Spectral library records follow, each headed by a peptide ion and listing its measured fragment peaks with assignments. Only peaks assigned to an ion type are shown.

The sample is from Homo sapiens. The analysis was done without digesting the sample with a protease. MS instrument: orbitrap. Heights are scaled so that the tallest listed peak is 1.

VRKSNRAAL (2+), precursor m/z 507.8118
112.087,0.01 "R-NH3 immonium"
132.102,0.02 "y1"
203.139,0.01 "y2"
239.150,0.05 "b2-NH3"
362.714,0.02 "b6-NH3++"
380.228,0.02 "y7++"
398.233,0.02 "b7-NH3++"
631.353,0.05 "y6"
741.447,0.05 "b6"
759.447,0.11 "y7"
795.458,0.02 "b7-NH3"
866.497,0.04 "b8-NH3"
898.523,0.07 "y8-NH3"
1014.616,1.00 "precursor"
Match probability: 0.99